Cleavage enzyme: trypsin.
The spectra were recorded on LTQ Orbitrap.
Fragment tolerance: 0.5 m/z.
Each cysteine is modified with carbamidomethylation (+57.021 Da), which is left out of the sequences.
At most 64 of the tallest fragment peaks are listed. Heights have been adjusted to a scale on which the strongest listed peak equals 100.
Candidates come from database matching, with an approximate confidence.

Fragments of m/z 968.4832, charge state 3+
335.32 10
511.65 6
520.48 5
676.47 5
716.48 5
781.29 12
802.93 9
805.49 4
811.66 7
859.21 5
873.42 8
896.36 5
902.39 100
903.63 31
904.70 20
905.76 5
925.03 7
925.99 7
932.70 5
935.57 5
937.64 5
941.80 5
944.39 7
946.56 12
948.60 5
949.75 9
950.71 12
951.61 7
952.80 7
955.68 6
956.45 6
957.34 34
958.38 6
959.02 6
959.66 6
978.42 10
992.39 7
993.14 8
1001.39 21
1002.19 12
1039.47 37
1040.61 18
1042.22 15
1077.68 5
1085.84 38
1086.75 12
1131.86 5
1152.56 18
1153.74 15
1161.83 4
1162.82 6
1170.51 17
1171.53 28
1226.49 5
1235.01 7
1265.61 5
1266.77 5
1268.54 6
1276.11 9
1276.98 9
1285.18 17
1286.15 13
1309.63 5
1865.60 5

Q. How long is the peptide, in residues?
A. Its length is 25 residues.

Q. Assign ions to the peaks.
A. y2 at 335.32, y8^2 at 520.48, y5 at 676.47, b21^3 at 781.29, y6 at 805.49, y7 at 902.39, y16^2 at 978.42, b18^2 at 1001.39, y8 at 1039.47, y8 isotope at 1040.61, y17^2 at 1042.22, y18^2 at 1085.84, y9 at 1152.56, y9 isotope at 1153.74, y20^2 at 1170.51, b21^2 at 1171.53, y21^2 at 1235.01, y10 at 1265.61, y10 isotope at 1266.77, b23-H2O^2 at 1276.11, b23^2 at 1285.18, b12 at 1309.63

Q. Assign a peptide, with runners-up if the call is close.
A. EASFEGISKFNVNNTILHPEIVECR (confidence 0.99)

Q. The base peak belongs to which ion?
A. Assignment for m/z 902.39: y7, i.e. the last 7 residues (PEIVECR), charge 1+.